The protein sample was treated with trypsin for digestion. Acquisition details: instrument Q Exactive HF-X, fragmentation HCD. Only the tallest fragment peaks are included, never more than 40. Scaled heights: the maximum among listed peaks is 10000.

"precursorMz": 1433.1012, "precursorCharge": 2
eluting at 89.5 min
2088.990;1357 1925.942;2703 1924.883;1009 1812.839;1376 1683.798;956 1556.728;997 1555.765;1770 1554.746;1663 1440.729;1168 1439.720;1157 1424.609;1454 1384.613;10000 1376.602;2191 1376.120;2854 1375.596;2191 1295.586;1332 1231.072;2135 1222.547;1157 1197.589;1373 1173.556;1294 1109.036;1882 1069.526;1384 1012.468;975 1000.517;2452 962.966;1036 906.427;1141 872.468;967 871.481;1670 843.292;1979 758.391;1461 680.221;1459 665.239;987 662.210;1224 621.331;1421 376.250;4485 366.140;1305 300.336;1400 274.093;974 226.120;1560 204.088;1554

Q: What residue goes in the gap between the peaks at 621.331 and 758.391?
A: Observed 137.060, residue mass 137.059, matched to histidine (H).

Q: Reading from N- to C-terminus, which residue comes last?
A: C (cysteine).

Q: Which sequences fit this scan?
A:
* TDR(+6.02)LEHLES(+79.97)QELDEQIYQEDEC(+57.02), firm

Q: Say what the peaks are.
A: 621.331 = b5 | 662.210 = y5-18 | 680.221 = y5 | 758.391 = b6 | 843.292 = y6 | 871.481 = b7 | 906.427 = b15-98^2+ | 962.966 = b16-98^2+ | 1000.517 = b8 | 1069.526 = b9-98 | 1197.589 = b10-98 | 1295.586 = b10 | 1424.609 = b11 | 1439.720 = b12-98 | 1440.729 = b12-98 13C | 1554.746 = b13-98 | 1683.798 = b14-98

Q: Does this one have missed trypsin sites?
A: Count: 0.

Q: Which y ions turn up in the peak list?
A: y5 and y6.

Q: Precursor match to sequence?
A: The expected m/z is 1433.0968, making the error +3.0 ppm.